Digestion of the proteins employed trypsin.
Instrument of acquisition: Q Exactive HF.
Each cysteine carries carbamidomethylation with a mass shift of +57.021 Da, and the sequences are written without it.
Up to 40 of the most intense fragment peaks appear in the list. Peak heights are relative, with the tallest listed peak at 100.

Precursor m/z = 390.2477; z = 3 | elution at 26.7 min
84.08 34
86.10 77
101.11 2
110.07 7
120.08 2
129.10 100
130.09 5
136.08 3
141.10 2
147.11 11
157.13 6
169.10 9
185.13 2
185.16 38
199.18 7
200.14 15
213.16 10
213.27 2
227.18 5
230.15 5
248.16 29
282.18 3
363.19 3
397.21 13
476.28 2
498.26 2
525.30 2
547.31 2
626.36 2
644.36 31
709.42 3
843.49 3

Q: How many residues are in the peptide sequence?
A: 11 residues in total.

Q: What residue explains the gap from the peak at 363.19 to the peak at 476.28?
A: The step is 113.09; leucine or isoleucine (L/I) has residue mass 113.08 and matches it.

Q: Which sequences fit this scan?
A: VLLAKPAIDTK [almost certain]

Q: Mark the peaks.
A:
147.11	y1+
248.16	y2+
363.19	y3+
476.28	y4+
547.31	y5+
644.36	y6+
843.49	y8+
213.16	b2+
129.10	y1-H2O+
130.09	y1-NH3+
230.15	y2-H2O+
185.16	a2+
141.10	int(PA-CO)
157.13	int(LA-CO)
169.10	int(PA)
185.13	int(LA)
199.18	int(LL-CO)
200.14	int(AK)
227.18	int(LL)
282.18	int(PAI)
397.21	int(PAID)
498.26	int(PAIDT)
84.08	immonium K-NH3
86.10	immonium L/I
101.11	immonium K

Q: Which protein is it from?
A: Thymidine kinase (F6W70_03535, A0AAD3ZZB1, Microbacterium maritypicum), residues 33 to 43 (shared; other genes: 2).

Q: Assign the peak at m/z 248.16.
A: It is y2+ at m/z 248.16: the last 2 residues (TK), charge 1+.

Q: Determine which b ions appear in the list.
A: b2.

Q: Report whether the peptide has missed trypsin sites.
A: Zero.